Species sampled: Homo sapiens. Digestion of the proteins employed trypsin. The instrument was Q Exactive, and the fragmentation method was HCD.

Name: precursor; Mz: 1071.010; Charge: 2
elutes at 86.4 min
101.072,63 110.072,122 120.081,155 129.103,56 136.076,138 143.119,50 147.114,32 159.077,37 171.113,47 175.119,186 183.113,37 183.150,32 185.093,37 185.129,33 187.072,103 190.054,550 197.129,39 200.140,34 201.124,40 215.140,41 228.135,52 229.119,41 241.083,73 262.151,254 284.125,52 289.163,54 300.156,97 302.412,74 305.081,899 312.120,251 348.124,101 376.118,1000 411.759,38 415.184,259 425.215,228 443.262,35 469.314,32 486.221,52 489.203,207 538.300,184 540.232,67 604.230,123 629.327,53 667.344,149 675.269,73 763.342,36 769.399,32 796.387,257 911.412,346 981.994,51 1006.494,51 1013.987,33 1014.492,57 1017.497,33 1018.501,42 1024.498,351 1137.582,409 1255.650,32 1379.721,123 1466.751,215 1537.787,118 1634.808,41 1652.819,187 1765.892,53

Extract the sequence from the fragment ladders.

Given a precursor m/z of 1071.010 and a charge of 2+, the neutral mass equals 2140.005 Da.

y ladder as read from the C-terminus, with water plus a proton (19.018) as the base:
y1 175.119: +156.101 = R
y2 262.151: +87.032 = S
y3 425.215: +163.064 = Y
y4 538.300: +113.085 = L/I
y5 667.344: +129.044 = E
y6 796.387: +129.043 = E
y7 911.412: +115.025 = D
y8 1024.498: +113.086 = L/I
y9 1137.582: +113.084 = L/I
y? 1379.721: +242.139 = possibly E + L/I, or K + N
y? 1466.751: +87.030 = S
y? 1537.787: +71.036 = A
y? 1652.819: +115.032 = D
y? 1765.892: +113.073 = L/I
Last y -> MH+ (whole peptide): 375.12 = a gap (residues unknown)

b series, reading in from the N-terminus, initial value a proton (1.007):
b1 190.054: +189.047 = M(+15.99) with the terminal +42.01
b2 305.081: +115.027 = D
b3 376.118: +71.037 = A
b4 489.203: +113.085 = L/I
b5 604.230: +115.027 = D
b6 675.269: +71.039 = A

The steps fix [Acetyl]-M[Oxidation]DALDAS[242.139 Da]LLDEELYSR, where a mass stands for residues that they leave open. L is written for L/I.

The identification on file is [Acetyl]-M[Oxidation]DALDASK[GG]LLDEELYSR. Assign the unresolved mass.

242.139 = K[GG] (calculated 242.138)
Its calculated mass is 2139.999 Da, and the precursor gives 2140.005.

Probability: 0.99
Peak identities: imm Y (136.08); int. AS (159.08); y1 (175.12); int. AL (185.13); int. DA (187.07); b1 (190.05); int. LD-28 (201.12); int. LD (229.12); b2-64 (241.08); y2 (262.15); int. DAL (300.16); b2 (305.08); b3-64 (312.12); a3 (348.12); b3 (376.12); int. DALD (415.18); y3 (425.22); int. SK[GG]L (443.26); int. K[GG]LL (469.31); b4 (489.20); y4 (538.30); b5-64 (540.23); b5 (604.23); y5 (667.34); b6 (675.27); y12^2 (769.40); y6 (796.39); y7 (911.41); y8-18 (1006.49); y8 (1024.50); y9 (1137.58); y10 (1379.72); y11 (1466.75); y12 (1537.79); y13-18 (1634.81); y13 (1652.82); y14 (1765.89)